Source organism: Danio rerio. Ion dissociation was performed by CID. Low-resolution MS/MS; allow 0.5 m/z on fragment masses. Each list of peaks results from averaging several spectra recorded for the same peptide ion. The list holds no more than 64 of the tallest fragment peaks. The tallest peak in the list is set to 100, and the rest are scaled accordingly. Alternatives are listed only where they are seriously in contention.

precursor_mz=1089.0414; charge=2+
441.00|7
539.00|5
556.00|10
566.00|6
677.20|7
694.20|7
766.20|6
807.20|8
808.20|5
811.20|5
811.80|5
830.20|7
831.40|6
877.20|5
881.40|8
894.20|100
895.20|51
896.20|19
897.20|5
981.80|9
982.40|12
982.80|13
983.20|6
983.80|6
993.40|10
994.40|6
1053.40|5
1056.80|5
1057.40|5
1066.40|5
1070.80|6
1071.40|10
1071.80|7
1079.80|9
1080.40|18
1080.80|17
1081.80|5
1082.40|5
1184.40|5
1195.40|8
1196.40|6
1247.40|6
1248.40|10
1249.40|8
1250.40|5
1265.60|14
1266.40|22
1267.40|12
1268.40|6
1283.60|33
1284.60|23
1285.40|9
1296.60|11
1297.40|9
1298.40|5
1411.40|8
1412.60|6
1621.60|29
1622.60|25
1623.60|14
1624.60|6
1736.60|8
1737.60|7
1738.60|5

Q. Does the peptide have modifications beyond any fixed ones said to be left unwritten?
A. Yes. Modification(s): oxidation on M16.

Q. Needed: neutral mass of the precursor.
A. That works out to 2176.068 Da: (m/z − 1.00728) × 2.

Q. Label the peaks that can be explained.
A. y8 894.20, y8 isotope 895.20, b12 1283.60, y15 1621.60, y15 isotope 1622.60, b12 isotope 1284.60, b12-NH3 1266.40, precursor-NH3(2+) 1080.80, b12-H2O 1265.60, b9 982.40, b12-NH3 isotope 1267.40, y12 1296.60, b5 556.00, y9 993.40, precursor-H2O(2+) 1079.80, y12 isotope 1297.40, y16 1736.60, y7 807.20, b8 881.40, y11 1195.40, y13 1411.40, y6 694.20, b4 441.00, y16 isotope 1737.60, y6-NH3 677.20, y9 isotope 994.40, y13 isotope 1412.60, y5 566.00, b7 766.20, y11 isotope 1196.40, y8-NH3 877.20, b11 1184.40, y7 isotope 808.20, b10-NH3 1066.40

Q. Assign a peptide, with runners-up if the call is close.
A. NVNLDPLDTTTVSLQM[Oxidation]GTNK
Probability correct: 99%

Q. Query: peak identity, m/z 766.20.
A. m/z 766.20, ion b7, the first 7 residues (NVNLDPL), charge 1+.

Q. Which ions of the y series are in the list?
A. y5, y6, y7, y8, y9, y11, y12, y13, y15 and y16.

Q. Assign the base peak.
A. m/z 894.20 is labelled y8, which refers to the last 8 residues (SLQMGTNK), charge 1+.

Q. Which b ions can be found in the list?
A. b4, b5, b7, b8, b9, b11 and b12.